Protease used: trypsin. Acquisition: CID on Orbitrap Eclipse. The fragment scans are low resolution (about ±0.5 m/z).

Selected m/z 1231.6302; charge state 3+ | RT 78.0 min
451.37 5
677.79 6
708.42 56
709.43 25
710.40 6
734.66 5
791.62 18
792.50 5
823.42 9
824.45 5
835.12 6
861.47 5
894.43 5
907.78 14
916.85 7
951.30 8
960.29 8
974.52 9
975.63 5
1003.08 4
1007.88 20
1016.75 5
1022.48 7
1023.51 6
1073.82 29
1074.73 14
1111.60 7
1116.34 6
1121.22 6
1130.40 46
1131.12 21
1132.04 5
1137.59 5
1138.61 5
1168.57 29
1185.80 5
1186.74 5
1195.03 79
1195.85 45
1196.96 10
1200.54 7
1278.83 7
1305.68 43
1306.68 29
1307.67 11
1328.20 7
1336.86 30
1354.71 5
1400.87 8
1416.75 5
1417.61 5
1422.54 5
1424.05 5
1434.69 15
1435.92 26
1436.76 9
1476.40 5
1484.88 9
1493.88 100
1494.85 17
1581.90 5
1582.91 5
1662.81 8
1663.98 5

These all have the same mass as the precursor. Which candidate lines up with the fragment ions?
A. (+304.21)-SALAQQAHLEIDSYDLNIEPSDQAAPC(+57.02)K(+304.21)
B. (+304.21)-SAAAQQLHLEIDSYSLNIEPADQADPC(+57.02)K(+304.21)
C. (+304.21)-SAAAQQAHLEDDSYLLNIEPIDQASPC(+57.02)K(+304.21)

The answer is B.

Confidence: 99%
Interpreted peaks: b19 2+ = 1195.03 | y3 = 708.42 | b18 2+ = 1130.40 | y9 = 1305.68 | y9 M+1 = 1306.68 | b17 2+ = 1073.82 | b24 2+ = 1435.92 | y3 M+1 = 709.43 | b16-H2O 2+ or b16-NH3 2+ = 1007.88 | b12 2+ = 791.62 | y10 = 1434.69 | y4 = 823.42 | b7 = 974.52 | b15-H2O 2+ or b15-NH3 2+ = 951.30 | b15 2+ = 960.29 | b21 2+ = 1278.83 | b8 = 1111.60 | y6 = 1022.48 | b13 2+ = 835.12 | b18-H2O 2+ = 1121.22 | y6 M+1 = 1023.51 | y4 M+1 = 824.45 | b7 M+1 = 975.63 | b12 = 1581.90 | y10-NH3 = 1417.61 | y5 = 894.43 | b6 = 861.47 | b16 2+ = 1016.75 | b12 M+1 = 1582.91 | y1 = 451.37 | b19-H2O 2+ = 1185.80 | y7 = 1137.59